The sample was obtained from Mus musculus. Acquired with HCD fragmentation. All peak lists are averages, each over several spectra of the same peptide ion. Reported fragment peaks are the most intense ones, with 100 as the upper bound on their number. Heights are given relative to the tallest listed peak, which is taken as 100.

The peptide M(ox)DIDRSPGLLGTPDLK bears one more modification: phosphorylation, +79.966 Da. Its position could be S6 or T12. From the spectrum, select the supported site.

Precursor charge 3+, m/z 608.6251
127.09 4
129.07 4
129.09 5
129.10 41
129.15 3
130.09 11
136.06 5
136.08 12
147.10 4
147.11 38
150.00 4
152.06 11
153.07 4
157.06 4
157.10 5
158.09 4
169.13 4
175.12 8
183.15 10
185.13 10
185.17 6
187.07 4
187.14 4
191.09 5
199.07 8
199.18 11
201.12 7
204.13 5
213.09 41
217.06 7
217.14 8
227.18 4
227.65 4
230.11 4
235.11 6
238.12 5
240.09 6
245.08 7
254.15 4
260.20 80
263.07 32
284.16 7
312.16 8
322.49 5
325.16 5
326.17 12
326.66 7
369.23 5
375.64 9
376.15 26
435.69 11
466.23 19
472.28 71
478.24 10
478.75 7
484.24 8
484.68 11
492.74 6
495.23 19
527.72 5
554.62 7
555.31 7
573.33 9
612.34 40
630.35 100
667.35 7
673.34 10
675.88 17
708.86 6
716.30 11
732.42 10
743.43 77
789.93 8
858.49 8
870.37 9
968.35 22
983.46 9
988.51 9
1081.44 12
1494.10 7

Site = S6; peptide = M(ox)DIDRS(ph)PGLLGTPDLK. Ion evidence (y(6) at 630.35, y(7) at 743.43 and b(8) at 968.35) fits S6, not T12.

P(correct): 99%
What each peak is:
| m/z | ion |
|---|---|
| 129.10 | y(1)-H2O |
| 130.09 | y(1)-NH3 |
| 147.11 | y(1) |
| 199.07 | b(2)-CH4SO |
| 199.18 | internal LL-CO |
| 213.09 | internal PD |
| 227.18 | internal LL |
| 260.20 | y(2) |
| 263.07 | b(2) |
| 312.16 | b(3)-CH4SO |
| 326.17 | internal PDL |
| 376.15 | b(3) |
| 435.69 | b(8)-H3PO4^2 |
| 472.28 | y(4) |
| 484.68 | b(8)^2 |
| 573.33 | y(5) |
| 612.34 | y(6)-H2O |
| 630.35 | y(6) |
| 667.35 | y(12)^2 |
| 675.88 | y(13)-H3PO4^2 |
| 716.30 | b(6)-H3PO4 |
| 732.42 | y(14)-H3PO4^2 |
| 743.43 | y(7) |
| 789.93 | y(15)-H3PO4^2 |
| 870.37 | b(8)-H3PO4 |
| 968.35 | b(8) |
| 983.46 | b(9)-H3PO4 |
| 1081.44 | b(9) |